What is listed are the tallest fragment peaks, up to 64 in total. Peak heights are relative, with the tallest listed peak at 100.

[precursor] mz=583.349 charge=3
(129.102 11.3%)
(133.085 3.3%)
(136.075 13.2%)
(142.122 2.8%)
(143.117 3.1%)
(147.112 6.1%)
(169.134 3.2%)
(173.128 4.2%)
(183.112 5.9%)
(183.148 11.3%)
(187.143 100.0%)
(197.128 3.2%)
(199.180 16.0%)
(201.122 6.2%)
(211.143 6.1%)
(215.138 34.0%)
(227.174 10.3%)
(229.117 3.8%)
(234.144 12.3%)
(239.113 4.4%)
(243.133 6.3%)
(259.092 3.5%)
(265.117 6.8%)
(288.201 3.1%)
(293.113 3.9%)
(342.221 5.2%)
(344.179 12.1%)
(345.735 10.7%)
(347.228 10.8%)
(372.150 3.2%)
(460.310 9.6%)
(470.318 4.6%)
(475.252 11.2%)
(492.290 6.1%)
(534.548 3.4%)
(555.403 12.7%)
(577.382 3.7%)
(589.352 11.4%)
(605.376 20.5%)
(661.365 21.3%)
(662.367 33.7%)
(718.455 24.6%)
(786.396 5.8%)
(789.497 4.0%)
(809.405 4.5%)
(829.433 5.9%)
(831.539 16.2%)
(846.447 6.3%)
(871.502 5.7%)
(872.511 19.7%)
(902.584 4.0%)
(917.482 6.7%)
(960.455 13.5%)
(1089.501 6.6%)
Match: LLQHLLLAQEEILSK (confidence 99%)
Modifications: none
Formula: C80H138N20O23
Calculated mass: 1747.0244 Da
Backbone bonds with an ion: 11 of 14
Species: Saccharomyces cerevisiae
Precursor neutral mass: 1747.025 Da
Residues whose order the peaks leave open: Q3-H4, Q9-E10
Peak identities: 129.102 y(1)-H2O, 147.112 y(1), 199.180 a(2), 227.174 b(2), 234.144 y(2), 347.228 y(3), 460.310 y(4), 492.290 b(4), 577.382 a(5), 589.352 y(5), 605.376 b(5), 718.455 b(6), 829.433 y(7)-NH3, 831.539 b(7), 846.447 y(7), 902.584 b(8), 917.482 y(8)

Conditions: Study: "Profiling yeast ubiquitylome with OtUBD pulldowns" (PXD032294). The sample comes from Saccharomyces cerevisiae. Sample conditions: material: whole cell lysate, affinity pulldown eluate; medium: YPD; time: mid-exponential phase. Proteolysis: trypsin. The data come from Q Exactive.